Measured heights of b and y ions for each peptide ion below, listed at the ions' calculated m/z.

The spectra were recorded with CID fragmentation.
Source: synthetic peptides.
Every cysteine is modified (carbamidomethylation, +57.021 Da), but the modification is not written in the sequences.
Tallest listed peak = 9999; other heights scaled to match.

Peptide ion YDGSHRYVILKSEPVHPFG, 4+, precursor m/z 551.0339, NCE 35
(223.108 480) <y2>
(229.113 124) <y4²⁺>
(239.442 74) <b6³⁺>
(279.098 819) <b2>
(293.796 160) <b7³⁺>
(320.160 3630) <y3>
(327.174 698) <y6²⁺>
(333.175 143) <y9³⁺>
(336.119 268) <b3>
(358.659 252) <b6²⁺>
(364.514 46) <b9³⁺>
(391.695 182) <y7²⁺>
(402.208 150) <b10³⁺>
(408.564 253) <y11³⁺>
(423.151 284) <b4>
(435.211 424) <y8²⁺>
(440.191 773) <b7²⁺>
(441.587 431) <y12³⁺>
(444.907 442) <b11³⁺>
(457.219 500) <y4>
(473.917 382) <b12³⁺>
(495.942 525) <y13³⁺>
(546.267 11) <b9²⁺>
(555.801 64) <y10²⁺>
(556.288 119) <y5>
(560.210 314) <b5>
(582.305 322) <b15³⁺>
(602.809 1568) <b10²⁺>
(612.343 1514) <y11²⁺>
(622.672 1556) <y16³⁺>
(627.992 9999) <b16³⁺>
(653.341 2934) <y6>
(660.343 783) <b17³⁺>
(661.877 648) <y12²⁺>
(666.857 3508) <b11²⁺>
(709.365 469) <b18³⁺>
(710.373 319) <b12²⁺>
(716.311 1885) <b6>
(743.409 558) <y13²⁺>
(774.894 400) <b13²⁺>
(782.383 545) <y7>
(821.459 161) <y14²⁺>
(823.420 55) <b14²⁺>
(869.415 878) <y8>
(872.954 952) <b15²⁺>
(879.374 158) <b7>
(933.505 37) <y16²⁺>
(941.484 62) <b16²⁺>
(978.443 160) <b8>
(997.510 132) <y9>
(1019.529 3) <y18²⁺>
(1091.527 132) <b9>
(1110.594 39) <y10>
(1204.611 213) <b10>
(1223.678 8) <y11>

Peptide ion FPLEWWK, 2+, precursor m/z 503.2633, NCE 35
(147.113 258) <y1>
(245.128 940) <b2>
(333.192 514) <y2>
(358.213 394) <b3>
(381.203 518) <y5²⁺>
(429.729 9999) <y6²⁺>
(487.255 2793) <b4>
(519.271 544) <y3>
(648.314 1316) <y4>
(673.334 660) <b5>
(761.398 3654) <y5>
(858.451 2873) <y6>
(859.414 1889) <b6>

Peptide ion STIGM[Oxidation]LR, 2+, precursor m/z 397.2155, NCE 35
(175.119 266) <y1>
(189.087 3462) <b2>
(288.203 387) <y2>
(302.171 558) <b3>
(303.176 5165) <y5²⁺>
(353.699 450) <y6²⁺>
(359.193 217) <b4>
(435.238 324) <y3>
(492.260 6899) <y4>
(506.228 147) <b5>
(605.344 9999) <y5>
(619.312 224) <b6>
(706.392 36) <y6>

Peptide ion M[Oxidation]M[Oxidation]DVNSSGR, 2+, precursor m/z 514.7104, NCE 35
(175.119 1710) <y1>
(232.140 1658) <y2>
(295.078 4345) <b2>
(310.162 740) <y6²⁺>
(319.172 2350) <y3>
(406.204 6742) <y4>
(410.105 3579) <b3>
(441.193 4628) <y8²⁺>
(509.173 9999) <b4>
(520.247 5087) <y5>
(619.316 5859) <y6>
(623.216 4292) <b5>
(710.248 416) <b6>
(734.343 9589) <y7>
(797.280 601) <b7>
(854.302 283) <b8>
(881.378 906) <y8>

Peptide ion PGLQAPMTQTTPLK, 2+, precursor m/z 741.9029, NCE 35
(260.197 76) <y2>
(268.166 615) <b3>
(357.250 909) <y3>
(396.224 928) <b4>
(458.297 325) <y4>
(460.250 236) <y8²⁺>
(467.261 2184) <b5>
(508.776 304) <y9²⁺>
(544.294 356) <y10²⁺>
(559.345 338) <y5>
(564.314 183) <b6>
(608.324 209) <y11²⁺>
(664.866 204) <y12²⁺>
(687.404 586) <y6>
(693.376 346) <y13²⁺>
(695.354 687) <b7>
(788.451 527) <y7>
(796.402 114) <b8>
(919.492 242) <y8>
(924.461 330) <b9>
(1016.544 9999) <y9>
(1025.508 289) <b10>
(1087.582 3606) <y10>
(1126.556 836) <b11>
(1215.640 1058) <y11>
(1223.609 66) <b12>
(1336.693 397) <b13>
(1385.746 164) <y13>

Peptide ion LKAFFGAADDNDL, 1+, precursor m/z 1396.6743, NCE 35
(460.292 161) <b4>
(476.199 45) <y4>
(591.226 305) <y5>
(607.360 796) <b5>
(662.263 445) <y6>
(664.382 474) <b6>
(733.300 161) <y7>
(735.419 1888) <b7>
(790.321 1060) <y8>
(806.456 2348) <b8>
(921.483 4680) <b9>
(937.390 2322) <y9>
(1036.510 6152) <b10>
(1084.458 1994) <y10>
(1150.553 2317) <b11>
(1155.495 1274) <y11>
(1265.580 9999) <b12>
(1283.590 1684) <y12>

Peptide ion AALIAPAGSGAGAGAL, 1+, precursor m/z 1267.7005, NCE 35
(369.250 19) <b4>
(388.219 25) <y5>
(440.287 59) <b5>
(459.256 35) <y6>
(516.278 97) <y7>
(537.340 72) <b6>
(603.310 219) <y8>
(608.377 319) <b7>
(660.331 721) <y9>
(665.398 191) <b8>
(731.368 95) <y10>
(752.430 411) <b9>
(809.452 384) <b10>
(828.421 9999) <y11>
(880.489 1154) <b11>
(899.458 4726) <y12>
(937.510 760) <b12>
(1008.547 2961) <b13>
(1012.542 648) <y13>
(1065.569 1240) <b14>
(1125.626 653) <y14>
(1136.606 3942) <b15>
(1196.663 37) <y15>

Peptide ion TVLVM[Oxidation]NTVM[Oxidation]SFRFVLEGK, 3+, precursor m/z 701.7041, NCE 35
(201.123 204) <b2>
(204.134 46) <y2>
(273.168 12) <y5²⁺>
(314.207 682) <b3>
(333.177 107) <y3>
(413.276 388) <b4>
(424.753 224) <y7²⁺>
(446.261 120) <y4>
(498.287 308) <y8²⁺>
(541.803 419) <y9²⁺>
(545.329 151) <y5>
(560.311 292) <b5>
(615.321 384) <y10²⁺>
(664.855 800) <y11²⁺>
(674.354 1883) <b6>
(706.357 36) <b12²⁺>
(715.379 420) <y12²⁺>
(772.401 1756) <y13²⁺>
(775.402 414) <b7>
(779.891 197) <b13²⁺>
(829.426 221) <b14²⁺>
(845.918 4936) <y14²⁺>
(848.499 503) <y7>
(874.470 1997) <b8>
(895.452 4763) <y15²⁺>
(950.489 199) <b16²⁺>
(951.994 9999) <y16²⁺>
(979.000 268) <b17²⁺>
(995.567 419) <y8>
(1001.529 140) <y17²⁺>
(1021.506 156) <b9>
(1082.599 39) <y9>
(1108.538 76) <b10>
(1229.635 124) <y10>
(1255.606 26) <b11>
(1328.703 13) <y11>

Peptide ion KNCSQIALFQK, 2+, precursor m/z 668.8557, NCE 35
(243.145 324) <b2>
(275.171 1721) <y2>
(360.226 65) <y6²⁺>
(366.179 63) <b6²⁺>
(401.697 292) <b7²⁺>
(403.176 459) <b3>
(422.240 4992) <y3>
(424.255 116) <y7²⁺>
(458.239 233) <b8²⁺>
(467.771 120) <y8²⁺>
(490.208 517) <b4>
(531.774 430) <b9²⁺>
(535.324 3601) <y4>
(547.787 451) <y9²⁺>
(595.803 432) <b10²⁺>
(604.808 1113) <y10²⁺>
(606.361 6244) <y5>
(618.266 713) <b5>
(719.445 2580) <y6>
(731.350 2352) <b6>
(802.388 3083) <b7>
(847.504 1255) <y7>
(915.472 6450) <b8>
(934.536 4272) <y8>
(1062.540 4316) <b9>
(1094.566 4306) <y9>
(1190.599 2832) <b10>
(1208.609 9999) <y10>

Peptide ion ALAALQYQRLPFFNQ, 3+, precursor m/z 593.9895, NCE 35
(185.128 81) <b2>
(256.166 88) <b3>
(261.119 123) <y2>
(327.203 88) <b4>
(408.188 107) <y3>
(440.287 193) <b5>
(461.251 97) <y7²⁺>
(508.288 1248) <b9²⁺>
(525.280 138) <y8²⁺>
(555.256 126) <y4>
(564.830 901) <b10²⁺>
(568.345 9999) <b6>
(606.812 118) <y9²⁺>
(613.356 90) <b11²⁺>
(652.309 698) <y5>
(670.841 253) <y10²⁺>
(686.890 868) <b12²⁺>
(727.383 361) <y11²⁺>
(731.409 78) <b7>
(760.425 1166) <b13²⁺>
(762.902 237) <y12²⁺>
(765.393 116) <y6>
(798.420 1171) <y13²⁺>
(817.446 1286) <b14²⁺>
(854.962 11) <y14²⁺>
(859.467 72) <b8>
(921.494 39) <y7>
(1015.568 114) <b9>
(1049.553 29) <y8>
(1128.652 208) <b10>
(1212.616 14) <y9>